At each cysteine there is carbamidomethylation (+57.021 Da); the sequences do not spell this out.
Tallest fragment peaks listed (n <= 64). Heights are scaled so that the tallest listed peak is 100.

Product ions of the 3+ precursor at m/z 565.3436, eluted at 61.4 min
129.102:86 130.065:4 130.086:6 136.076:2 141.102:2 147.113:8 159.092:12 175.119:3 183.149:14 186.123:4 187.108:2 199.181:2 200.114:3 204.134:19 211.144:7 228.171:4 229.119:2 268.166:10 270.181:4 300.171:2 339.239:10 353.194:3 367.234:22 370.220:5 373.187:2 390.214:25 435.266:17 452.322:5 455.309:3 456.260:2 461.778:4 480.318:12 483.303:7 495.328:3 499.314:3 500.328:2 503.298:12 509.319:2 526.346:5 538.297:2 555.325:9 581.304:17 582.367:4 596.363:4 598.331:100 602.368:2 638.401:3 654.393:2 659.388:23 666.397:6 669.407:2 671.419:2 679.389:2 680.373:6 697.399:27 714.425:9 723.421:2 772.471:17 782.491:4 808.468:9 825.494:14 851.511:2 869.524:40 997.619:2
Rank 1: (carb)-RGLIDVKPLGVIWGK, probability 0.99
PTMs: carbamylation on the N-terminus
Chemical formula: C79H132N22O19
Precursor error: +3.0 ppm
Intensity explained: 90%
From protein: Ubiquitin-like domain-containing CTD phosphatase 1 (UBLCP1, Q8WVY7)
Protein positions: 224-238
Species: Homo sapiens
Precursor neutral mass: 1693.009 Da
Annotation:
129.102 86 y1-H2O+
130.065 4 none
130.086 6 y1-NH3+
136.076 2 none
141.102 2 none
147.113 8 y1+
159.092 12 immonium W
175.119 3 none
183.149 14 internal-PL-CO
186.123 4 y2-H2O+
187.108 2 y2-NH3+
199.181 2 none
200.114 3 b1+
204.134 19 y2+
211.144 7 internal-PL
228.171 4 internal-VK
229.119 2 internal-ID
268.166 10 internal-PLG
270.181 4 internal-LGV
300.171 2 internal-IW
339.239 10 internal-KPL
353.194 3 b3-NH3+
367.234 22 internal-PLGV
370.220 5 b3+
373.187 2 y3-NH3+
390.214 25 y3+
435.266 17 y8++
452.322 5 none
455.309 3 a4+
456.260 2 internal-GVIW
461.778 4 b8++
480.318 12 internal-PLGVI
483.303 7 b4+
495.328 3 none
499.314 3 y9++
500.328 2 none
503.298 12 y4+
509.319 2 b9-H2O++
526.346 5 none
538.297 2 none
555.325 9 none
581.304 17 b5-NH3+
582.367 4 none
596.363 4 b11++
598.331 100 b5+
602.368 2 y5+
638.401 3 none
654.393 2 y12-NH3++
659.388 23 y6+
666.397 6 internal-PLGVIW
669.407 2 a6+
671.419 2 none
679.389 2 b6-H2O+
680.373 6 b6-NH3+
697.399 27 b6+
714.425 9 none
723.421 2 none
772.471 17 y7+
782.491 4 none
808.468 9 b7-NH3+
825.494 14 b7+
851.511 2 none
869.524 40 y8+
997.619 2 y9+

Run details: The sample material stems from Homo sapiens. Sample details: clinical group: histologically normal; time: adult; material: natural killer cells; extract: basic reversed-phase peptide fractionation; method: basic reversed-phase fractionation, LTQ Orbitrap Elite; fraction: 04. Protease for the digest: trypsin. Fragmentation: HCD.